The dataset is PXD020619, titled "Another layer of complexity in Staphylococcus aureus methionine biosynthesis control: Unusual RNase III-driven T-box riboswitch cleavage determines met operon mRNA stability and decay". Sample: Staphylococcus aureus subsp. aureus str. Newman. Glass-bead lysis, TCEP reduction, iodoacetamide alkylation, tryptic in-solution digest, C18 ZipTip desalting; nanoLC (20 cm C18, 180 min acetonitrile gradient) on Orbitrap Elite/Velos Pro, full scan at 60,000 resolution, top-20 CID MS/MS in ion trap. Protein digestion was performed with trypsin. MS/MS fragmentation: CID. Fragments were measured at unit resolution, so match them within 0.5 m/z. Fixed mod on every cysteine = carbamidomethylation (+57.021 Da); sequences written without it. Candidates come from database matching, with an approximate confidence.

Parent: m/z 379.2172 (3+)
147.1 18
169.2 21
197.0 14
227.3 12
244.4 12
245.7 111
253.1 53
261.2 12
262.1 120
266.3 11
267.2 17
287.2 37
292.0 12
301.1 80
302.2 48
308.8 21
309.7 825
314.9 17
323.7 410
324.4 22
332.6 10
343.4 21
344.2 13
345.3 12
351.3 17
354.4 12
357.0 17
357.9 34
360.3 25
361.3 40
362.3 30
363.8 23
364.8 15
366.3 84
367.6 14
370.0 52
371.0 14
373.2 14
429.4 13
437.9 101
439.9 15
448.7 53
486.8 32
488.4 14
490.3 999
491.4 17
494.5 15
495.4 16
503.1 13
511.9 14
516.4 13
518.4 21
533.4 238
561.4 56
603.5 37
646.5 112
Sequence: YKQLILDDK (0.99)
Elemental formula: C52H86N12O16; Monoisotopic mass: 1134.6285 Da; Precursor mass error: +1.1 ppm; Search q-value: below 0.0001; Protein's organism: Staphylococcus aureus; Measured neutral mass: 1134.630 Da
Fragment assignments:
147.1 18 none
169.2 21 none
197.0 14 none
227.3 12 none
244.4 12 none
245.7 111 y4(2+)
253.1 53 none
261.2 12 none
262.1 120 y2
266.3 11 none
267.2 17 none
287.2 37 none
292.0 12 none
301.1 80 none
302.2 48 none
308.8 21 none
309.7 825 none
314.9 17 none
323.7 410 b5(2+)
324.4 22 none
332.6 10 none
343.4 21 none
344.2 13 none
345.3 12 none
351.3 17 none
354.4 12 none
357.0 17 none
357.9 34 none
360.3 25 y3-17
361.3 40 none
362.3 30 none
363.8 23 none
364.8 15 none
366.3 84 none
367.6 14 none
370.0 52 none
371.0 14 none
373.2 14 none
429.4 13 none
437.9 101 b7(2+)
439.9 15 none
448.7 53 none
486.8 32 none
488.4 14 none
490.3 999 y4
491.4 17 y4 13C
494.5 15 none
495.4 16 none
503.1 13 none
511.9 14 none
516.4 13 none
518.4 21 none
533.4 238 b4
561.4 56 none
603.5 37 y5
646.5 112 b5